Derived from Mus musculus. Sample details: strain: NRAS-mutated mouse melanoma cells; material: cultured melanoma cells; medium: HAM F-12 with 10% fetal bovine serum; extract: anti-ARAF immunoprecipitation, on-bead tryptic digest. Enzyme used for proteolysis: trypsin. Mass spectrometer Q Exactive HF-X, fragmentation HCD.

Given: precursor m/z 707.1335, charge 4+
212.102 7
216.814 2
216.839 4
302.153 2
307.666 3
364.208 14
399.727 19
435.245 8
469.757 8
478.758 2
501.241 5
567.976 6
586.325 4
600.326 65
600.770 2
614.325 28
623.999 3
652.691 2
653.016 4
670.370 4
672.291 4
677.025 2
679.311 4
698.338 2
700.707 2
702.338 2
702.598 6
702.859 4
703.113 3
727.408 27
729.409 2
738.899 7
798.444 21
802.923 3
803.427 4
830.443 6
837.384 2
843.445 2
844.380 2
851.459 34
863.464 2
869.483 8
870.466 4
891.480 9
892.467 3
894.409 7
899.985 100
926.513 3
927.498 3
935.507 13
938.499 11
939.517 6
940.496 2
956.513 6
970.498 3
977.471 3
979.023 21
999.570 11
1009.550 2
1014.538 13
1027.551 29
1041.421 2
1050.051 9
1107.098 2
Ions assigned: 670.370 y13(2+), 738.899 y14(2+) +H, 851.459 y16(2+) +PQ, 567.976 y16(3+), 899.985 y17(2+) +P, 600.326 y17(3+), 935.507 y18(2+) +A, 623.999 y18(3+), 979.023 y19(2+) +S, 653.016 y19(3+), 1014.538 y20(2+) +A, 1050.051 y21(2+) +A, 501.241 b5, 614.325 b6 +I, 307.666 b6(2+), 727.408 b7 +L, 364.208 b7(2+), 798.444 b8 +A, 399.727 b8(2+), 869.483 b9 +A, 435.245 b9(2+), 956.513 b10 +S, 478.758 b10(2+), 1027.551 b11 +A, 803.427 b24(3+), 891.480 y17-NH3(2+), 970.498 y19-NH3(2+), 938.499 b10-H2O, 469.757 b10-H2O(2+), 586.325 a6
Putative peptide: RGAESILAASAPPQHQERPGAVAIGSVR (0.90)
Modifications: none
Mass error: -0.3 ppm
Intensity explained: 81%
Measured neutral mass: 2824.505 Da